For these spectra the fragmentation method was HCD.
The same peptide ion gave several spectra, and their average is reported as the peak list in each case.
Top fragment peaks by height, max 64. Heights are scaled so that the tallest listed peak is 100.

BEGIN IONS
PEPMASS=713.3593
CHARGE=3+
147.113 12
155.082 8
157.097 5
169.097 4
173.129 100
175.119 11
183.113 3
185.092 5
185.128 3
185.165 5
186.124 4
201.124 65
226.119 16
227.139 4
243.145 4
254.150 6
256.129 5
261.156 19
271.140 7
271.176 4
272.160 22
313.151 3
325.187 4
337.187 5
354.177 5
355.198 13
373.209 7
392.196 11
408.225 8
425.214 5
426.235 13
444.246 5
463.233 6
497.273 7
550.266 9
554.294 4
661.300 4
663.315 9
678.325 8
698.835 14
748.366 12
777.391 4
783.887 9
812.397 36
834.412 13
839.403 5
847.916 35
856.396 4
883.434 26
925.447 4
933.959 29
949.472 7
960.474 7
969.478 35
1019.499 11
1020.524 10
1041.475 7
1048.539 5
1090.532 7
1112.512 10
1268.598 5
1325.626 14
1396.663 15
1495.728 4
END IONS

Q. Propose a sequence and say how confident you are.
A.
1) SLATAAGAVAGGVAGQGVQSAMNK with a sodium ion in place of a proton (+21.982 Da) (unlocalised) 98%

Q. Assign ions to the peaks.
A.
int. GV	157.10
y1	169.10
a2	173.13
b2-H2O	183.11
int. LA	185.13
b2	201.12
b3-H2O	254.15
int. AAGA	271.14
b3	272.16
b4-H2O	355.20
b4	373.21
b5-H2O	426.24
b5	444.25
b6-H2O	497.27
b7-H2O	554.29
y14++	663.32
y15++	698.84
y16++	748.37
y17++	783.89
y18++	812.40
y19-NH3++	839.40
y19++	847.92
y8	856.40
y20++	883.43
y21-NH3++	925.45
y21++	933.96
y22-H2O++	960.47
y22++	969.48
y10	1041.48
y11	1112.51
y13	1268.60
y14	1325.63
y15	1396.66
y16	1495.73

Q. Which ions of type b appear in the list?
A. b2, b3, b4 and b5.

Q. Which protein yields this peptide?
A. Outer membrane lipoprotein SlyB (slyB, P0A905), residues 85 to 108.

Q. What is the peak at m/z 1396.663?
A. The annotation at m/z 1396.663 is y15, which stands for the last 15 residues (AGGVAGQGVQSAMNK), charge 1+.

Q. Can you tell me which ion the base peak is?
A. The peak at m/z 173.129 comes from a2, that is, the first 2 residues (SL), charge 1+, minus CO.